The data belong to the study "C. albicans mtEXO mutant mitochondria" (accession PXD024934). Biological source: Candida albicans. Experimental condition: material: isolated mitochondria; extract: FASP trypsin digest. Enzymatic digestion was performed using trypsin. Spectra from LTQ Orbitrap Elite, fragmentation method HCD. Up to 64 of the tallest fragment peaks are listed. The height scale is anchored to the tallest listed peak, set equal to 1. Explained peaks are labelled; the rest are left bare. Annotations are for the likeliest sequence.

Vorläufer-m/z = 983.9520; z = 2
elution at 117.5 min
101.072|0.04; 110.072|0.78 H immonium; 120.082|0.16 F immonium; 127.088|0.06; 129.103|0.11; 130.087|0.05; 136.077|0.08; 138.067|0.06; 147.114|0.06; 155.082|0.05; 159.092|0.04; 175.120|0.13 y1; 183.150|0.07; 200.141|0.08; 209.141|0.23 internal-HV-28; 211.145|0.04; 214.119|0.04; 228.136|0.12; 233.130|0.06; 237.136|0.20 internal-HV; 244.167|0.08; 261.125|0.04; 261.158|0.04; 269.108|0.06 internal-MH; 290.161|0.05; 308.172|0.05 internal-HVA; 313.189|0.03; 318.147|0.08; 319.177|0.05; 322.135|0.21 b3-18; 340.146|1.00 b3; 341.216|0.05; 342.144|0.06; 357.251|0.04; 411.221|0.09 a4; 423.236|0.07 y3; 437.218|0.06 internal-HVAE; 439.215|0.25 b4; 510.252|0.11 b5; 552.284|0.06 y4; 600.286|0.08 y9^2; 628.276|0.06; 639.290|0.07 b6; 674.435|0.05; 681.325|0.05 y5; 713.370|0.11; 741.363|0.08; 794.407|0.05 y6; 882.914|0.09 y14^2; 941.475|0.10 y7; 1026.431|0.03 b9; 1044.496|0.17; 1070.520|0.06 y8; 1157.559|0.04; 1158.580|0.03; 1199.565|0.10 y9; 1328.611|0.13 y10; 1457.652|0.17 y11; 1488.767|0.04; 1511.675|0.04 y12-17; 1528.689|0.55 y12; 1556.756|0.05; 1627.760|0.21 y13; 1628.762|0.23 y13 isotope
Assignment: AMHVAEEEEFLEETFR, probability 0.99
Modified residues: none
Precursor mass error: +5.9 ppm
Bond coverage: 13 of 15
From protein: 2-oxoglutarate dehydrogenase, mitochondrial (KGD1, A0A1D8PJ26)
Location: 980-995
Species: Candida albicans
Neutral mass: 1965.889 Da
Stretches of unproven order: A1-M2, T14-F15